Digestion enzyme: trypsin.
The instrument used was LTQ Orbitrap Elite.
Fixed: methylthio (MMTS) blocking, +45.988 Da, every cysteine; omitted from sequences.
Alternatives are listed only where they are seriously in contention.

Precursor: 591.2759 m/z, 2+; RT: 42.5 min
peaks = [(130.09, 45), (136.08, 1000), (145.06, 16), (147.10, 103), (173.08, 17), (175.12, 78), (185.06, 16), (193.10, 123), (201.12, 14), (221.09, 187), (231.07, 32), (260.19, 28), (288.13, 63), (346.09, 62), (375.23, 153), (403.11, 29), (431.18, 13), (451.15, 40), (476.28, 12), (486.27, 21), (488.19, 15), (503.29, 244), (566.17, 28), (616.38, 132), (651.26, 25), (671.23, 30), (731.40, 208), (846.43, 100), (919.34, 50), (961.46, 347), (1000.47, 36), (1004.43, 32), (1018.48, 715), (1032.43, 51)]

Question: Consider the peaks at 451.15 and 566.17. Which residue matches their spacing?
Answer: The match is aspartate (D): gap 115.02, residue mass 115.03.

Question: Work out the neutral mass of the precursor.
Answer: Using (m/z − 1.00728) × 2, the mass is 1180.537 Da.

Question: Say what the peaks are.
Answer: immonium Y = 136.08 | y1 = 175.12 | a2 = 193.10 | b2 = 221.09 | internal-N[+0.9840]DD = 346.09 | y3 = 375.23 | internal-GN[+0.9840]DD = 403.11 | b4 = 451.15 | y4-NH3 = 486.27 | y4 = 503.29 | b5 = 566.17 | y5 = 616.38 | y6 = 731.40 | y7 = 846.43 | y8 = 961.46 | y9-H2O = 1000.47 | y9 = 1018.48

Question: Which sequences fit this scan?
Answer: YGN[+0.9840]DDIQSIR (confidence 0.99)

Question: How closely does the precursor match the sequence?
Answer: A theoretical m/z of 591.2753 puts the error at +1.0 ppm.

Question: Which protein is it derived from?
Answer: Uncharacterized protein (POCTA_138.1.T0090058, A0A8S1SCR8, Paramecium octaurelia), residues 2981 to 2990; number of other genes with the same peptide: 2.

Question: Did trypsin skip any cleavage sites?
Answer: There are none.